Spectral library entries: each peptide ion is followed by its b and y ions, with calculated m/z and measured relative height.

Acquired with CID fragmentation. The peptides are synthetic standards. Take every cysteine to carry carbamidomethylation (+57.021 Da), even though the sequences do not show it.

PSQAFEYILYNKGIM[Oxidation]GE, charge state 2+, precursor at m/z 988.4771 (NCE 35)
313.151 (4.0) b3
352.117 (10.0) y3
384.188 (6.0) b4
465.201 (2.0) y4
522.223 (6.0) y5
531.256 (9.0) b5
650.318 (17.0) y6
660.299 (20.0) b6
723.353 (10.0) y12 2+
727.869 (2.0) b12 2+
756.380 (4.0) b13 2+
764.361 (50.0) y7
796.887 (3.0) y13 2+
812.922 (5.0) b14 2+
823.362 (41.0) b7
832.405 (2.0) y14 2+
886.440 (28.0) b15 2+
896.435 (3.0) y15 2+
914.951 (9.0) b16 2+
927.424 (100.0) y8
936.446 (50.0) b8
939.951 (2.0) y16 2+
1040.508 (84.0) y9
1049.530 (45.0) b9
1153.592 (40.0) y10
1212.594 (29.0) b10
1316.656 (38.0) y11
1326.636 (8.0) b11
1445.698 (22.0) y12
1454.731 (10.0) b12
1511.753 (5.0) b13
1592.766 (13.0) y13
1624.837 (35.0) b14
1663.804 (6.0) y14

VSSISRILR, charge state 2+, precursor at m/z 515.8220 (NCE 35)
175.119 (100.0) y1
187.108 (12.2) b2
274.140 (12.2) b3
279.198 (2.7) y4 2+
288.203 (33.8) y2
315.682 (5.4) b6 2+
322.714 (10.8) y5 2+
372.224 (2.7) b7 2+
379.256 (20.3) y6 2+
387.224 (12.2) b4
401.287 (36.5) y3
422.772 (20.3) y7 2+
428.766 (5.4) b8 2+
466.288 (32.4) y8 2+
474.256 (10.8) b5
557.388 (5.4) y4
630.357 (16.2) b6
644.420 (13.5) y5
743.441 (18.9) b7
757.504 (5.4) y6
844.536 (5.4) y7
856.525 (74.3) b8
931.568 (2.7) y8

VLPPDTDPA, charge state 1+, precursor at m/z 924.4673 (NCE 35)
623.340 (2.0) b6
712.315 (100.0) y7
738.367 (9.0) b7
835.420 (5.0) b8

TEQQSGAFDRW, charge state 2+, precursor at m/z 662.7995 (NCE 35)
205.097 (11.0) y1
231.098 (7.0) b2
347.669 (2.0) y5 2+
359.156 (6.0) b3
361.198 (6.0) y2
376.180 (4.0) y6 2+
419.696 (3.0) y7 2+
476.225 (59.0) y3
483.725 (4.0) y8 2+
487.215 (13.0) b4
547.754 (38.0) y9 2+
560.755 (100.0) b10 2+
574.247 (18.0) b5
612.276 (10.0) y10 2+
623.294 (45.0) y4
631.268 (52.0) b6
694.331 (10.0) y5
702.305 (12.0) b7
751.352 (30.0) y6
838.384 (30.0) y7
849.374 (22.0) b8
964.401 (3.0) b9
966.443 (14.0) y8
1094.501 (9.0) y9
1120.502 (20.0) b10

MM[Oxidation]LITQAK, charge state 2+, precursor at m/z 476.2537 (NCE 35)
218.150 (2.0) y2
279.083 (36.0) b2
346.208 (3.0) y3
392.167 (24.0) b3
410.733 (15.0) y7 2+
447.256 (31.0) y4
505.251 (8.0) b4
560.340 (34.0) y5
673.424 (100.0) y6
734.358 (2.0) b6
805.395 (2.0) b7
820.460 (11.0) y7

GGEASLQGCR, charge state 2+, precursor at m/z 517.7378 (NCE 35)
175.119 (7.0) y1
244.093 (9.0) b3
315.130 (19.0) b4
317.160 (1.0) y5 2+
335.150 (13.0) y2
360.677 (2.0) y6 2+
392.171 (100.0) y3
396.195 (6.0) y7 2+
402.162 (16.0) b5
460.716 (9.0) y8 2+
520.230 (2.0) y4
633.314 (40.0) y5
643.305 (39.0) b7
700.326 (6.0) b8
720.346 (66.0) y6
791.383 (25.0) y7
860.357 (8.0) b9